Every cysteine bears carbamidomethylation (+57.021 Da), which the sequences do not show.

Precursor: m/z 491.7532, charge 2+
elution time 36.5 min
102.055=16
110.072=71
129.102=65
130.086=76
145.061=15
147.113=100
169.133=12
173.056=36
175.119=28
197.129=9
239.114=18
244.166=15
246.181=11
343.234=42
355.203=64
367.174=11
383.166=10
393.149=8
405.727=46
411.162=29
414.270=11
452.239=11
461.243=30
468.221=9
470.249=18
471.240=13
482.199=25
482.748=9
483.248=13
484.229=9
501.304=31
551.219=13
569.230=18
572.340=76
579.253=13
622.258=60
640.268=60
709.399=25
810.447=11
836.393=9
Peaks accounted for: 147.11 is y1 | 572.34 is y6 | 130.09 is y1-NH3 | 110.07 is Imm-H | 129.10 is y1-H2O | 355.20 is y7++ | 622.26 is b6-H2O | 640.27 is b6 | 405.73 is y8++ | 343.23 is y3 | 173.06 is b1 | 501.30 is y5 | 411.16 is b3 | 709.40 is y7 | 482.20 is b4 | 569.23 is b5 | 239.11 is internal TH | 102.06 is Imm-E | 145.06 is a1 | 551.22 is b5-H2O | 169.13 is internal PV-CO | 246.18 is y2 | 367.17 is internal HASA | 810.45 is y8 | 414.27 is y4 | 383.17 is a3 | 482.75 is p-H2O++ | 836.39 is b8 | 197.13 is internal PV | 393.15 is b3-H2O
Candidates, best first:
1) [Carbamyl]-ETHASAPVK (near certain, 99%)
Modified residues: carbamylation on the N-terminus
Chemical formula: C41H67N13O15
Calculated monoisotopic mass: 981.4880 Da
Matched intensity: 86%
Source protein: Hexokinase-2 (HK2, P52789)
Taxon: Homo sapiens
Precursor neutral mass: 981.492 Da

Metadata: The sample was sourced from Homo sapiens. Sample conditions: material: cell line; strain: SNU119. The protease used was trypsin. Acquired with HCD fragmentation.